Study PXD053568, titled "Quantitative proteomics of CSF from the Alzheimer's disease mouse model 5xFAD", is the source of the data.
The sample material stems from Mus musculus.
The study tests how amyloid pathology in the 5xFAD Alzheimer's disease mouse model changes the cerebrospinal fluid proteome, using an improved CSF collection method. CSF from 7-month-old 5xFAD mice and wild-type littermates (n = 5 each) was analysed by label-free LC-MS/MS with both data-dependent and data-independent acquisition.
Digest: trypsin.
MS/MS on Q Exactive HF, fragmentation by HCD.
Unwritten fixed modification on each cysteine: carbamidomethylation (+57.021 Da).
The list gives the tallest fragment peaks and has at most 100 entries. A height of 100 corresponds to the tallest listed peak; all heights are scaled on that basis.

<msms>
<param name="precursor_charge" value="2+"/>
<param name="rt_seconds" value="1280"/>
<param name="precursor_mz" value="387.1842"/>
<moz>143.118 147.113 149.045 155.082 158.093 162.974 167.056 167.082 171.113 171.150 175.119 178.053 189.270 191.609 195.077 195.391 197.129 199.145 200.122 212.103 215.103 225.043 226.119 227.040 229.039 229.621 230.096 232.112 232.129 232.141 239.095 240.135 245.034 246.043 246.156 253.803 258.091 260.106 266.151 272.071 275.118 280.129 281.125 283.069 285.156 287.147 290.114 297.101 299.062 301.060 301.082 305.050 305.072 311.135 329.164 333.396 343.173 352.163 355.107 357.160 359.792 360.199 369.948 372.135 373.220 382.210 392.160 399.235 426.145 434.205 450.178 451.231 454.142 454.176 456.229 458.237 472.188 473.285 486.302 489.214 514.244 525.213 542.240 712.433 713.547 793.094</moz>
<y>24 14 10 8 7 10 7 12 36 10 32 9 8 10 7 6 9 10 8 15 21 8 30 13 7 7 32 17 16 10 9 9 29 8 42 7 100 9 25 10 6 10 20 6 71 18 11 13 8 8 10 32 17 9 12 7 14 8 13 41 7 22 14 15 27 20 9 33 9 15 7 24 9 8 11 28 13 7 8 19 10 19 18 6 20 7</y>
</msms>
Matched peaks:
232.13: y2 +VN
392.16: y3 +C
489.21: y4 +P
171.11: b2 +VA
285.16: b3 +N
382.21: b4 +P
542.24: b5 +C
215.10: y2-NH3
472.19: y4-NH3
525.21: b5-NH3
143.12: a2
514.24: a5
Plausible peptides:
* VANPCVN (85%)
Theoretical neutral mass: 772.3538 Da | Matched intensity: 20% | Backbone bonds with an ion: 4 of 6 | Protein's organism: Mus musculus